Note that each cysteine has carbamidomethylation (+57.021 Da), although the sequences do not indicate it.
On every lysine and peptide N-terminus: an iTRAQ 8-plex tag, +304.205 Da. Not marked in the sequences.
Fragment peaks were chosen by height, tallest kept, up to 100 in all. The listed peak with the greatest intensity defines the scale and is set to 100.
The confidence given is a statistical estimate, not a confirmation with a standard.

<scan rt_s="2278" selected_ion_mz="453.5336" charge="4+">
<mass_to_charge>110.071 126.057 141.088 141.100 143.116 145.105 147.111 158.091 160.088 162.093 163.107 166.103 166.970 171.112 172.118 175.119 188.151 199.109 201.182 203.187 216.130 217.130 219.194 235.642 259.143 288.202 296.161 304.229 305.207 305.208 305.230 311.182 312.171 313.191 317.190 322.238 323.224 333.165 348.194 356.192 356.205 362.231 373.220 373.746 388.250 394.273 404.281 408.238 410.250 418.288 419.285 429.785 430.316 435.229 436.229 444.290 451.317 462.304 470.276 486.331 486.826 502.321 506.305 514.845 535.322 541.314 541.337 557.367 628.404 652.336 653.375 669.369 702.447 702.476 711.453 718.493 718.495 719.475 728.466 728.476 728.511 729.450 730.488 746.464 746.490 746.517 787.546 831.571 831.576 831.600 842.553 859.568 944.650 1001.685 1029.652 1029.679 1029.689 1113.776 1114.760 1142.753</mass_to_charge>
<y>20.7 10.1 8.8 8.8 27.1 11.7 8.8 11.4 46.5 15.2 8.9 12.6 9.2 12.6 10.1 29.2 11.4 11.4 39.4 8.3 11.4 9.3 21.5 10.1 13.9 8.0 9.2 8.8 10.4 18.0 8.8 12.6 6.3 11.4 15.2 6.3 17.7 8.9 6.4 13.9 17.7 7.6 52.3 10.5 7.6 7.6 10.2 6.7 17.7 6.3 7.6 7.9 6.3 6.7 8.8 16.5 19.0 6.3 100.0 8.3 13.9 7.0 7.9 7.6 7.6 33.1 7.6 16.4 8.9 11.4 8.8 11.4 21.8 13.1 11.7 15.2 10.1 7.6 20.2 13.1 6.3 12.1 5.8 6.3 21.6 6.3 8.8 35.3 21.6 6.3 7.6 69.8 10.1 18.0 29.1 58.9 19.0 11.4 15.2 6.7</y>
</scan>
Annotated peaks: 158.091: y1-17, 175.119: y1, 235.642: y4^2, 259.143: y2-17, 296.161: internal PPT, 313.191: internal LQA, 323.224: b3^2, 356.192: y3-17, 373.220: y3, 373.746: b4^2, 470.276: y4, 486.826: b6^2, 541.314: y5, 557.367: b2-17, 628.404: b3-17, 652.336: y6-17, 669.369: y6, 711.453: b11-17^2, 718.493: a4, 728.476: b4-18, 729.450: b4-17, 746.490: b4, 831.576: a5, 842.553: b5-17, 859.568: b5, 1001.685: a7, 1029.679: b7, 1114.760: a8, 1142.753: b8
ID: RLATLLGLQAPPTR, 0.99
Mods: only the fixed ones
Formula: C74[13C]7H143N24[15N]O21
Theoretical neutral mass: 1810.1096 Da
Error: -2.3 ppm
Matched intensity: 43%
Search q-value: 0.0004
Source protein: Eukaryotic translation initiation factor 3 subunit A (Eif3a, P23116)
Protein positions: 354-367
Species: Mus musculus
Observed mass: 1810.105 Da
Order taken from the database: R1-A3, P12-T13

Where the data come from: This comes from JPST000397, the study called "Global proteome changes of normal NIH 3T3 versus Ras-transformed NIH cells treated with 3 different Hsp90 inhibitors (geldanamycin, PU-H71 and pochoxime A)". organism=Mus musculus. The sample: material: cultured fibroblast cells; time: 24 h treatment; medium: DMEM with 10% fetal bovine serum; mixed in run: normal NIH-3T3 and Ras-transformed NIH-3T3 cells treated with vehicle (DMSO), geldanamycin, PU-H71 or pochoxime A. Protein digestion was performed with trypsin. The spectra were recorded on TripleTOF 5600.